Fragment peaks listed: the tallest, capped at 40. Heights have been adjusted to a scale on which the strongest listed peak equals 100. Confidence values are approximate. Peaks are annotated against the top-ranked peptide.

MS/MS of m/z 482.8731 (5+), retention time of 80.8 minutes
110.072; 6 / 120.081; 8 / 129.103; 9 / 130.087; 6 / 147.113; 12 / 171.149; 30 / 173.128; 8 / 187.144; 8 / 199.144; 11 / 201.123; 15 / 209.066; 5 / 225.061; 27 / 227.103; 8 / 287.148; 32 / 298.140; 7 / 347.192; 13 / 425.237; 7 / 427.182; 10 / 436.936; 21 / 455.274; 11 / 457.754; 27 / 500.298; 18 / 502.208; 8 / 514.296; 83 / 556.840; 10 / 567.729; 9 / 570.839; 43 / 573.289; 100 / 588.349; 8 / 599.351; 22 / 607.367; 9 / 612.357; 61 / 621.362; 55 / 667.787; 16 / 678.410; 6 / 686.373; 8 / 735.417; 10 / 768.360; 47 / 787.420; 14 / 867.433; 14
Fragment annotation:
110.07 H immonium
120.08 F immonium
129.10 y1-H2O
130.09 y1-NH3
147.11 y1
425.24 b9++
455.27 b5
514.30 y4-NH3
588.35 y5
735.42 y6
First choice: VRAGAVGTHLPTSSLDIFGDLRK
ID confidence: 0.60
Measured neutral mass: 2409.329 Da

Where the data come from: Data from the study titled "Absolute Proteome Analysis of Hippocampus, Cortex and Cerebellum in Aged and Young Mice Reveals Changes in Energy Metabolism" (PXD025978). Sample source (organism): Mus musculus. Conditions of this sample: strain: C57BL/10J; extract: SDS lysate, MED FASP LysC and trypsin digest. The digest was prepared with trypsin. The mass spectrometer used was Q Exactive HF, with HCD as the fragmentation method.